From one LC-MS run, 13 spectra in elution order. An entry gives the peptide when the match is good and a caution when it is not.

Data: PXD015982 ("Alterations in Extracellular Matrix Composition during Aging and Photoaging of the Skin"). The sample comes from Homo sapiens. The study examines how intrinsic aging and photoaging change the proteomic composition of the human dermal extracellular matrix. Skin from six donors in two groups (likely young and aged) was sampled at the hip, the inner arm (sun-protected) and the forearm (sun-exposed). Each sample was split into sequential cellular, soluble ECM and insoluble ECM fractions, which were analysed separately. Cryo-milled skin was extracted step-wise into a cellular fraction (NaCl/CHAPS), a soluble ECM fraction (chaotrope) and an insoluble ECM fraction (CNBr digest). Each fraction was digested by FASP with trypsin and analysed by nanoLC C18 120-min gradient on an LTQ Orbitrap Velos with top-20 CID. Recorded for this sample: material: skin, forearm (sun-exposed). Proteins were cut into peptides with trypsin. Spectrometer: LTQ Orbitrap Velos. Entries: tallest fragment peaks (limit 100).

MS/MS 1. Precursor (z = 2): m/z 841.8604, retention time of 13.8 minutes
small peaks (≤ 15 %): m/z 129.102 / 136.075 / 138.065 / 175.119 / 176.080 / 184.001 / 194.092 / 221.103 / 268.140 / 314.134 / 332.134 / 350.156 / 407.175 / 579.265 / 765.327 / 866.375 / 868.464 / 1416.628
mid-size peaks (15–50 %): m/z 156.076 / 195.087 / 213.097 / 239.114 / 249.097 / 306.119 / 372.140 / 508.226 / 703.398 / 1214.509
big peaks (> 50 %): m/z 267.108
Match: HETTYGQTGEATGHGH (99%)
Share of listed intensity explained: 69% | Bonds covered: 10 of 15
Fragment ions: 136.075 is Y immonium; 138.065 is y(1)-H2O; 156.076 is y(1); 195.087 is y(2)-H2O; 213.097 is y(2); 239.114 is a(2); 249.097 is b(2)-H2O; 267.108 is b(2); 350.156 is y(3); 407.175 is y(4); 508.226 is y(5); 579.265 is y(6); 765.327 is y(8); 866.375 is y(9); 1214.509 is y(12); 1416.628 is y(14)

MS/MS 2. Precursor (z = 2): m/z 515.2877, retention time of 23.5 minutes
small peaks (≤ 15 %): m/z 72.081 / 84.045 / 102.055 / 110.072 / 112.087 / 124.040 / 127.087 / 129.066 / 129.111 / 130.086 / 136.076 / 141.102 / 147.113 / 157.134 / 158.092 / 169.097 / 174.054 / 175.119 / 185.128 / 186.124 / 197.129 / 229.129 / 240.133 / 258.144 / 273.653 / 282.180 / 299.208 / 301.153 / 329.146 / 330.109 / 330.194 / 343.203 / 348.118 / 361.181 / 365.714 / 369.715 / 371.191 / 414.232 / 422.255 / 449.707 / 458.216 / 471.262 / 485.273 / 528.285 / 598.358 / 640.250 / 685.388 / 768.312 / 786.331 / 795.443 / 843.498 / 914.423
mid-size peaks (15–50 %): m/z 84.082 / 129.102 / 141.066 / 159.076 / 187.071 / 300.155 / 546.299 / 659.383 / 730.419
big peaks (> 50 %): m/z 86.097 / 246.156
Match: GELALK[Carbamidomethyl]DAR (75%)
Fragment ions: 84.045 is E-H2O immonium; 86.097 is L/I immonium; 102.055 is E immonium; 112.087 is R-NH3 immonium; 157.134 is internal-LA-CO; 158.092 is y(1)-NH3; 159.076 is a(2); 175.119 is y(1); 185.128 is internal-LA; 187.071 is b(2); 229.129 is y(2)-NH3; 246.156 is y(2); 273.653 is y(4)^2+; 299.208 is internal-LK[Carbamidomethyl]; 300.155 is b(3); 330.194 is y(5)^2+; 361.181 is y(3); 365.714 is y(6)^2+; 371.191 is b(4); 414.232 is internal-LK[Carbamidomethyl]D; 422.255 is y(7)^2+; 485.273 is internal-ALK[Carbamidomethyl]D; 528.285 is y(4)-H2O; 546.299 is y(4); 659.383 is y(5); 730.419 is y(6); 843.498 is y(7)

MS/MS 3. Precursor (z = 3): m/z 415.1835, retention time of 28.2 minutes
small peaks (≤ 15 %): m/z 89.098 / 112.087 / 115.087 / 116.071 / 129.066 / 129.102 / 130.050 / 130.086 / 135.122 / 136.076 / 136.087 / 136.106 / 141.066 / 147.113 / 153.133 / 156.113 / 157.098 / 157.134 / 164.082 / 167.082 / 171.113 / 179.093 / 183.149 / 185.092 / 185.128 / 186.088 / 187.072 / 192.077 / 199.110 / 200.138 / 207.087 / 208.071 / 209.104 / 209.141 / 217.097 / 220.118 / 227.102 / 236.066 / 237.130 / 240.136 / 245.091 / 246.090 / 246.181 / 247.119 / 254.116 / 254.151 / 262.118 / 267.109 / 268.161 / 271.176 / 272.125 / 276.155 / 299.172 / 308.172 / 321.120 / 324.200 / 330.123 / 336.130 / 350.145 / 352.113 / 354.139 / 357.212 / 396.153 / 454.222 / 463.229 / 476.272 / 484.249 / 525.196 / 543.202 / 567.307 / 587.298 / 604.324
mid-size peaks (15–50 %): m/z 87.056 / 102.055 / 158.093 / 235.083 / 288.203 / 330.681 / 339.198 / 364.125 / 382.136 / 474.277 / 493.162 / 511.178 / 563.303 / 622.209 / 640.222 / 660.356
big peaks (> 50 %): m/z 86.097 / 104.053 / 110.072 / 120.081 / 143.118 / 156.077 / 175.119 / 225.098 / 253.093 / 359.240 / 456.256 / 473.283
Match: N[Deamidated]HEEEMNALR (99%)
Share of listed intensity explained: 59% | Bonds covered: 8 of 9
Fragment ions: 86.097 is L/I immonium; 87.056 is N immonium; 102.055 is E immonium; 104.053 is M immonium; 110.072 is H immonium; 112.087 is R-NH3 immonium; 157.134 is internal-AL-CO; 158.093 is y(1)-NH3; 175.119 is y(1); 185.128 is internal-AL; 186.088 is internal-NA; 225.098 is a(2); 235.083 is b(2)-H2O; 236.066 is b(2)-NH3; 246.090 is internal-MN; 253.093 is b(2); 267.109 is internal-HE; 271.176 is y(2)-NH3; 288.203 is y(2); 299.172 is internal-NAL; 354.139 is a(3); 359.240 is y(3); 364.125 is b(3)-H2O; 382.136 is b(3); 396.153 is internal-HEE; 456.256 is y(4)-NH3; 473.283 is y(4); 493.162 is b(4)-H2O; 511.178 is b(4); 525.196 is internal-HEEE; 587.298 is y(5)-NH3; 604.324 is y(5); 622.209 is b(5)-H2O; 640.222 is b(5)

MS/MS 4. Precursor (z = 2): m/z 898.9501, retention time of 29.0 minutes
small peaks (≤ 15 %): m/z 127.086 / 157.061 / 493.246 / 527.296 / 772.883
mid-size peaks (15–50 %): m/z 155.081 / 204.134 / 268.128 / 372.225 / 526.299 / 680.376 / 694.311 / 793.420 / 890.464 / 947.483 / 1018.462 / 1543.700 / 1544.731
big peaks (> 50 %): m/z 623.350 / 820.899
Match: VGPP[Oxidation]GPSGNAGPP[Oxidation]GPPGPAGK (35%)
Fragment ions: 127.086 is internal-GP-CO; 155.081 is internal-GP; 204.134 is y(2); 268.128 is internal-GPP[Oxidation]; 372.225 is y(4); 526.299 is y(6); 623.350 is y(7); 680.376 is y(8); 793.420 is y(9); 820.899 is y(19)^2+; 890.464 is y(10); 947.483 is y(11)

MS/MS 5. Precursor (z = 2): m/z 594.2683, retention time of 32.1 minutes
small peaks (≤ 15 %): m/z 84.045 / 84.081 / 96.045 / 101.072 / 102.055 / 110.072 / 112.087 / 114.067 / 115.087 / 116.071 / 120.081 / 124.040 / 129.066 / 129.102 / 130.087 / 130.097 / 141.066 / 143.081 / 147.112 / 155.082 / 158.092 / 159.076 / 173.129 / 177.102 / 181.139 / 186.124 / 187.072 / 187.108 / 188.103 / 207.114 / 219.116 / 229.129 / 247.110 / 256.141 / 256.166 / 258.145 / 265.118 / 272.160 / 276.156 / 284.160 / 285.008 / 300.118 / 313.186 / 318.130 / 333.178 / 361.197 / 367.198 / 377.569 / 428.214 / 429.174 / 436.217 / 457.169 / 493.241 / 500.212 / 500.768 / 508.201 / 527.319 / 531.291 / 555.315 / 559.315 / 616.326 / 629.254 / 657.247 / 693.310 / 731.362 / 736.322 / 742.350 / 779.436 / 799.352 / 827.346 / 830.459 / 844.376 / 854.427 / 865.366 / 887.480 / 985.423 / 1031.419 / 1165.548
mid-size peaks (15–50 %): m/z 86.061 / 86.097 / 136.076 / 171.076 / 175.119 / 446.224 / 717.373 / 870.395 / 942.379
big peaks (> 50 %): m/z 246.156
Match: AAYEAELGDAR with a sodium ion in place of a proton (+21.982 Da) (unlocalised) (90%)
Fragment ions: 84.045 is E-H2O immonium; 86.097 is L/I immonium; 102.055 is E immonium; 112.087 is R-NH3 immonium; 115.087 is a(2); 136.076 is Y immonium; 143.081 is b(2); 158.092 is y(1)-NH3; 159.076 is internal-DA-CO; 175.119 is y(1); 187.072 is internal-DA; 229.129 is y(2)-NH3; 246.156 is y(2); 429.174 is a(4); 457.169 is b(4); 531.291 is y(5); 629.254 is a(6); 657.247 is b(6); 731.362 is y(7); 827.346 is b(8); 865.366 is y(8)-NH3; 942.379 is b(9)

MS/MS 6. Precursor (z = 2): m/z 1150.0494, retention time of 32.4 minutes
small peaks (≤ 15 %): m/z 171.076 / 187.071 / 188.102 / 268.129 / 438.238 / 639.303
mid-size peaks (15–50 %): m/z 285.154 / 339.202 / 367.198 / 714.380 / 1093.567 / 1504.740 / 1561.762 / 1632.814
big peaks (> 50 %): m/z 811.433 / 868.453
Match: GEGGPP[Oxidation]GVAGPP[Oxidation]GGSGPAGPP[Oxidation]GP[Oxidation]QGVK (35%)
Fragment ions: 171.076 is internal-P[Oxidation]G; 187.071 is b(2); 268.129 is internal-GPP[Oxidation]; 285.154 is internal-QGV; 367.198 is internal-PP[Oxidation]GV; 438.238 is internal-PP[Oxidation]GVA; 714.380 is y(7); 811.433 is y(8); 868.453 is y(9); 1093.567 is y(12); 1504.740 is y(17); 1561.762 is y(18); 1632.814 is y(19)

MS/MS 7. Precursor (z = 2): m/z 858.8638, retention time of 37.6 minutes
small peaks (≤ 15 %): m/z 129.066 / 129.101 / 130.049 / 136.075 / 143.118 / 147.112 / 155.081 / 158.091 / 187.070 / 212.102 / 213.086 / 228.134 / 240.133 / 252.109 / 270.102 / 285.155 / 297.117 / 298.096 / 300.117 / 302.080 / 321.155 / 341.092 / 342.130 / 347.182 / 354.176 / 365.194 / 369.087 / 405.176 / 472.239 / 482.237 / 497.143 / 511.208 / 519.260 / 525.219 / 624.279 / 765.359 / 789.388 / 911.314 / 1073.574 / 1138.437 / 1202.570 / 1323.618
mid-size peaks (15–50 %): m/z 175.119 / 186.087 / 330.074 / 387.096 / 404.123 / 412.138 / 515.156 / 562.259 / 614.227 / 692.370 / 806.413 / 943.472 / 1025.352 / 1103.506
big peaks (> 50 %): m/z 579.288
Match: C[Pyro-carbamidomethyl]GEGQVC[Carbamidomethyl]HNLPGSYR (70%)
Fragment ions: 136.075 is Y immonium; 155.081 is internal-PG; 158.091 is y(1)-NH3; 175.119 is y(1); 186.087 is internal-GQ; 187.070 is internal-GE; 228.134 is internal-QV; 252.109 is internal-HN; 270.102 is internal-C[Carbamidomethyl]H-CO; 285.155 is internal-GQV; 298.096 is internal-C[Carbamidomethyl]H; 302.080 is a(3); 321.155 is y(2)-NH3; 330.074 is b(3); 365.194 is internal-HNL; 369.087 is b(4)-H2O; 387.096 is b(4); 405.176 is internal-PGSY; 412.138 is internal-C[Carbamidomethyl]HN; 472.239 is y(8)^2+; 482.237 is y(4); 497.143 is b(5)-H2O; 511.208 is internal-VC[Carbamidomethyl]HN; 515.156 is b(5); 562.259 is y(5)-NH3; 579.288 is y(5); 614.227 is b(6); 692.370 is y(6); 789.388 is y(7)-NH3; 806.413 is y(7); 911.314 is b(8); 943.472 is y(8); 1025.352 is b(9); 1103.506 is y(9); 1138.437 is b(10); 1202.570 is y(10)

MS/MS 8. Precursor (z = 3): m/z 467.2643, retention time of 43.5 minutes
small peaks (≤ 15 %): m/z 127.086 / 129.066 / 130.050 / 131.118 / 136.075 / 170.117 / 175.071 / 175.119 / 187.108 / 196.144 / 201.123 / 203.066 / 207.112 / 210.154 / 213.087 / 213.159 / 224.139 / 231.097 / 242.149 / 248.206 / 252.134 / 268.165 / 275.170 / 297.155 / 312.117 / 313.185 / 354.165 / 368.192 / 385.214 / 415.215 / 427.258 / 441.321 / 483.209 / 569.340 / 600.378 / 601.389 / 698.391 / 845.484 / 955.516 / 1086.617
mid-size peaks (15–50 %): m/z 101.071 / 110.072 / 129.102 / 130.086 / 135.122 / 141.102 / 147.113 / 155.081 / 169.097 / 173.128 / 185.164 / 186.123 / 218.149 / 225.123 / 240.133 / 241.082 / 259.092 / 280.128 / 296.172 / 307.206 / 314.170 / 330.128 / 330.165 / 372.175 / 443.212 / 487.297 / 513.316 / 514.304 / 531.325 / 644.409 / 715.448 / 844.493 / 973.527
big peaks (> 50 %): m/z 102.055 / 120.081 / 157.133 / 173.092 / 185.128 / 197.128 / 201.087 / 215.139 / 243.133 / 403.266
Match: LAELEEALQK[Carbamidomethyl]AK (75%)
Fragment ions: 101.071 is Q immonium; 102.055 is E immonium; 129.102 is y(1)-H2O; 130.086 is y(1)-NH3; 147.113 is y(1); 157.133 is a(2); 185.128 is b(2); 201.123 is y(2)-NH3; 218.149 is y(2); 312.117 is internal-EEA-H2O; 313.185 is internal-ALQ; 314.170 is b(3); 330.128 is internal-EEA; 354.165 is internal-ELE-H2O; 372.175 is internal-ELE; 403.266 is y(3); 427.258 is b(4); 443.212 is internal-AELE; 513.316 is y(4)-H2O; 514.304 is y(4)-NH3; 531.325 is y(4); 644.409 is y(5); 715.448 is y(6); 844.493 is y(7); 955.516 is y(8)-H2O; 973.527 is y(8); 1086.617 is y(9)

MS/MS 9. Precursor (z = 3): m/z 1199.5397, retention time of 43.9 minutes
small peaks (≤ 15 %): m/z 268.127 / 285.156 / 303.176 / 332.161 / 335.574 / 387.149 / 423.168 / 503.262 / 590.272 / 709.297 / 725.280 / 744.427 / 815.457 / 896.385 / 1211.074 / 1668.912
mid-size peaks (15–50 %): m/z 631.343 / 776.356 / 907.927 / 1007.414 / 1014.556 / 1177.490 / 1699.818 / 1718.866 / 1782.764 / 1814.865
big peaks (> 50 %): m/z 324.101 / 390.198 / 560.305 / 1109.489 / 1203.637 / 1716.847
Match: GSEGSP[Oxidation]GHPGQP[Oxidation]GPP[Oxidation]GPP[Oxidation]GAP[Oxidation]GPC[Carbamidomethyl]C[Carbamidomethyl]GGVGAAAIAGIGGEK (30%)
Fragment ions: 268.127 is internal-P[Oxidation]GP; 285.156 is internal-GVGA; 387.149 is internal-EGSP[Oxidation]; 390.198 is y(4); 560.305 is y(6); 631.343 is y(7); 725.280 is b(8); 744.427 is y(8); 815.457 is y(9); 907.927 is y(20)^2+; 1007.414 is b(11); 1014.556 is y(12); 1177.490 is b(13); 1782.764 is b(20); 1814.865 is y(20)

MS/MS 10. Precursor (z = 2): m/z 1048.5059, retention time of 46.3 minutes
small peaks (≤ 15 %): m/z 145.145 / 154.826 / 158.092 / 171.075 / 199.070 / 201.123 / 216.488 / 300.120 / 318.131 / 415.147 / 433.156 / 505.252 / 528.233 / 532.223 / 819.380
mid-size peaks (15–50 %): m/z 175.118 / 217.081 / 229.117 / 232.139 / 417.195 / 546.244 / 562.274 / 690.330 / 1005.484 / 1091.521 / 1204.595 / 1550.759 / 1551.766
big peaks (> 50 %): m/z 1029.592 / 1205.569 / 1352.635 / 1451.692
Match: LDTSEVVFNSK[Carbamidomethyl]EQGSWGR (75%)
Fragment ions: 158.092 is y(1)-NH3; 175.118 is y(1); 199.070 is internal-DT-H2O; 201.123 is a(2); 217.081 is internal-DT; 229.117 is b(2); 232.139 is y(2); 300.120 is internal-TSE-H2O; 318.131 is internal-TSE; 417.195 is b(4); 433.156 is internal-DTSE; 505.252 is y(4); 528.233 is b(5)-H2O; 546.244 is b(5); 562.274 is y(5); 690.330 is y(6); 819.380 is y(7); 1005.484 is b(9); 1091.521 is y(9); 1205.569 is y(10); 1352.635 is y(11); 1451.692 is y(12); 1550.759 is y(13); 1551.766 is y(13) 13C

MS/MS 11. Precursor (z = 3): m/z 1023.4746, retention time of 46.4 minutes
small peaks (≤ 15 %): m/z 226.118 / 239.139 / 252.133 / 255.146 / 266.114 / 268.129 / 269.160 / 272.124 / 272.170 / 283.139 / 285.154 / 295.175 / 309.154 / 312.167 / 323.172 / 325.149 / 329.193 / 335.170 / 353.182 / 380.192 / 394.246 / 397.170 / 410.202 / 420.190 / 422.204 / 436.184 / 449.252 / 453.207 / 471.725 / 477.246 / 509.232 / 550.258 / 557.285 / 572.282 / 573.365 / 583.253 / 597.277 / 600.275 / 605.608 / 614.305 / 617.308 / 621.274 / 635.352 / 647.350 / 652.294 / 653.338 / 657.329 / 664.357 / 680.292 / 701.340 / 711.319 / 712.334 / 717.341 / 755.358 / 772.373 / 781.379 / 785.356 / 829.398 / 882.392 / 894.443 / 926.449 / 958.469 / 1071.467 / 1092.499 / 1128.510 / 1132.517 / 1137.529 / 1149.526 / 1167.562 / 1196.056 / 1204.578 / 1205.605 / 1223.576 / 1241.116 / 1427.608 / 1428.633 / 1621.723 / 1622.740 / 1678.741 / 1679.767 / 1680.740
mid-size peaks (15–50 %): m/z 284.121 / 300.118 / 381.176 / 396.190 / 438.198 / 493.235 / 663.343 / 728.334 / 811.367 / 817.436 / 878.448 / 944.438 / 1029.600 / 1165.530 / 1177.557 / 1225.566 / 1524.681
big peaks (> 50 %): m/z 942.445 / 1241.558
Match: GLP[Oxidation]GPPGAP[Oxidation]GPQGFQGPPGEP[Oxidation]GEP[Oxidation]GASGPMGPR (65%)
Fragment ions: 226.118 is internal-PGA; 252.133 is internal-GPP; 255.146 is y(2)-NH3; 266.114 is internal-PGE-H2O; 268.129 is internal-P[Oxidation]GP; 272.170 is y(2); 283.139 is internal-GPQ; 284.121 is internal-PGE; 300.118 is internal-GEP[Oxidation]; 309.154 is internal-GPPG; 312.167 is y(3)-NH3; 323.172 is b(4)-H2O; 329.193 is y(3); 380.192 is internal-QGPP; 381.176 is internal-PPGE; 396.190 is internal-P[Oxidation]GPQ; 397.170 is internal-PGEP[Oxidation]; 422.204 is internal-P[Oxidation]GPPG; 453.207 is internal-P[Oxidation]GPQG; 471.725 is y(10)^2+; 557.285 is y(5); 597.277 is y(6)-NH3; 600.275 is internal-P[Oxidation]GPQGF; 614.305 is y(6); 621.274 is y(13)^2+; 635.352 is a(8); 663.343 is b(8); 701.340 is y(7); 755.358 is y(8)-NH3; 772.373 is y(8); 811.367 is y(17)^2+; 829.398 is y(9); 942.445 is y(10); 1071.467 is y(11); 1128.510 is y(12); 1241.558 is y(13); 1427.608 is y(15); 1524.681 is y(16); 1621.723 is y(17); 1622.740 is y(17) 13C; 1678.741 is y(18)

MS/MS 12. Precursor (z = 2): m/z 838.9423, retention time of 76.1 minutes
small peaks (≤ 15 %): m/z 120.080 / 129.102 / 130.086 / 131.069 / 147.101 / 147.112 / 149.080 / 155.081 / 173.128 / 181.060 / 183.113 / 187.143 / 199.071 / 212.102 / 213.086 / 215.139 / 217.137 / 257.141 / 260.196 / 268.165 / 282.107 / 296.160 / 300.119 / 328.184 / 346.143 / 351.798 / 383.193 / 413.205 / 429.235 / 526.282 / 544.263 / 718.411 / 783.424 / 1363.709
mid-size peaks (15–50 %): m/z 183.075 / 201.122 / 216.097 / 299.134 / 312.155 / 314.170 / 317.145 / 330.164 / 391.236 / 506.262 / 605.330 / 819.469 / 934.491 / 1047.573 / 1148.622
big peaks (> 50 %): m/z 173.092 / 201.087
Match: EAISQTIDTIVDMIK (99%)
Share of listed intensity explained: 83% | Bonds covered: 12 of 14
Fragment ions: 129.102 is y(1)-H2O; 130.086 is y(1)-NH3; 147.112 is y(1); 173.092 is a(2); 173.128 is internal-IS-CO; 183.075 is b(2)-H2O; 183.113 is internal-IS-H2O; 187.143 is internal-TI-CO; 201.087 is b(2); 201.122 is internal-IS; 215.139 is internal-TI; 216.097 is internal-SQ; 260.196 is y(2); 296.160 is b(3)-H2O; 299.134 is internal-SQT-H2O; 312.155 is internal-TID-H2O; 314.170 is b(3); 317.145 is internal-SQT; 328.184 is internal-IVD; 330.164 is internal-TID; 346.143 is internal-VDM; 383.193 is b(4)-H2O; 391.236 is y(3); 429.235 is internal-DTIV; 506.262 is y(4); 605.330 is y(5); 718.411 is y(6); 819.469 is y(7); 934.491 is y(8); 1047.573 is y(9); 1148.622 is y(10); 1363.709 is y(12)

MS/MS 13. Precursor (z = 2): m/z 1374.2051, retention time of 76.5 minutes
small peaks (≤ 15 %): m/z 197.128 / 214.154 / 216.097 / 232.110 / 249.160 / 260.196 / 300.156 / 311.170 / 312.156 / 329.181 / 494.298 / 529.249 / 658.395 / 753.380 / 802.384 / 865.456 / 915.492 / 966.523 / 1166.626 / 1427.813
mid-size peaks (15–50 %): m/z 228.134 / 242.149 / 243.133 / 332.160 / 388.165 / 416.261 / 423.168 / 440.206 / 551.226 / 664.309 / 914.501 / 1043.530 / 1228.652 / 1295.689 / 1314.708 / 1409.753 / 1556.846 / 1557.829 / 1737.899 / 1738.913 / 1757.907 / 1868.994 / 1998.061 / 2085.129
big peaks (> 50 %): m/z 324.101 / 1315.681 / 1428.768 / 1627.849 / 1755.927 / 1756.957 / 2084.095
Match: YC[Carbamidomethyl]VQLSQIQAQISALEEQLQ[Deamidated]QIR (85%); alternatively YC[Carbamidomethyl]VQLSQIQAQISALEEQ[Deamidated]LQQIR (5%)
The doubt is over which residue is modified.
Share of listed intensity explained: 66% | Bonds covered: 14 of 22
Fragment ions for the first candidate: 214.154 is internal-QL-CO; 216.097 is internal-SQ; 228.134 is internal-VQ; 242.149 is internal-QL; 243.133 is internal-LE; 311.170 is internal-QLS-H2O; 324.101 is b(2); 329.181 is internal-QLS; 388.165 is internal-C[Carbamidomethyl]VQ; 416.261 is y(3); 423.168 is b(3); 551.226 is b(4); 658.395 is y(5); 664.309 is b(5); 915.492 is y(7); 1228.652 is y(10); 1315.681 is y(11); 1428.768 is y(12); 1556.846 is y(13); 1627.849 is y(14); 1737.899 is y(15)-H2O; 1738.913 is y(15)-NH3; 1755.927 is y(15); 1868.994 is y(16); 2084.095 is y(18)